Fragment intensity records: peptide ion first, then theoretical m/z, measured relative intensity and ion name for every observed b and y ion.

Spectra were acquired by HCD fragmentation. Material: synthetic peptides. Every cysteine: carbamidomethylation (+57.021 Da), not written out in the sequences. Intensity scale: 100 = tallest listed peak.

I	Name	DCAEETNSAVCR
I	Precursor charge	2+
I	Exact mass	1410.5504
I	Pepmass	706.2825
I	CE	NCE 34
          peak_mz RelativeIntensity               ion
=====================================================
           175.12                20               y1+
           276.06               100               b2+
           335.15                38               y2+
           347.10                45               b3+
           434.22                25               y3+
           476.14                17               b4+
           505.26                22               y4+
           592.29                30               y5+
           605.19                 5               b5+
           706.33                57               y6+
           807.38                72               y7+
           936.42                70               y8+
          1065.46                51               y9+
          1136.50                49              y10+

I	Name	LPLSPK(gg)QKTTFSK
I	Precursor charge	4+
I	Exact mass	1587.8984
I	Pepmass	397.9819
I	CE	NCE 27
          peak_mz RelativeIntensity               ion
=====================================================
           147.11                20               y1+
           211.14                40               b2+
           234.14                27               y2+
           324.23                 4               b3+
           381.21                21               y3+
           393.56                18             y9+++
           482.26                18               y4+
           492.61                85            y12+++
           541.30                12              y8++
           583.31                20               y5+
           589.83                77              y9++
           633.35               100             y10++
           689.89                27             y11++
           711.40                 9               y6+
           839.46                 8               y7+

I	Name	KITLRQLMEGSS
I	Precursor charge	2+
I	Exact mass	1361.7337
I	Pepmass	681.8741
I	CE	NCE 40
          peak_mz RelativeIntensity               ion
=====================================================
           106.05                34               y1+
           193.08                37               y2+
           242.19                12               b2+
           250.10                 3               y3+
           343.23                12               b3+
           370.74                 6              b6++
           427.28                 6              b7++
           623.27                 3               y6+
           740.48                22               b6+
           853.56                16               b7+
           907.43                16               y8+
           984.60                22               b8+
          1020.51                16               y9+
          1113.64                12               b9+
          1121.56               100              y10+
          1170.67                12              b10+
          1234.65                34              y11+

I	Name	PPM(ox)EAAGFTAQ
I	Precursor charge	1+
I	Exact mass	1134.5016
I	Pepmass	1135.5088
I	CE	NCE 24
          peak_mz RelativeIntensity               ion
=====================================================
           195.11                 1               b2+
           319.16                 2               y3+
           342.15                16               b3+
           466.23                 2               y4+
           471.19                38               b4+
           523.25                 4               y5+
           542.23                56               b5+
           594.29                 7               y6+
           613.27                74               b6+
           665.33                 7               y7+
           670.29                21               b7+
           794.37                 3               y8+
           817.35                79               b8+
           918.40                59               b9+
           941.40                25               y9+
           989.44               100              b10+
          1038.46                31              y10+

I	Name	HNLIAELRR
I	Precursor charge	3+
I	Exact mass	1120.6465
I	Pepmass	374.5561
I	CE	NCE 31
          peak_mz RelativeIntensity               ion
=====================================================
           175.12                51               y1+
           222.66                65              y3++
           252.11                33               b2+
           322.70                 9              y5++
           331.22                 2               y2+
           365.19                20               b3+
           379.24                26              y6++
           435.78                46              y7++
           444.30                 8               y3+
           478.28                 7               b4+
           492.80               100              y8++
           549.31                 6               b5+
           573.35                 6               y4+
           644.38                23               y5+
           678.36                 3               b6+
           757.47                10               y6+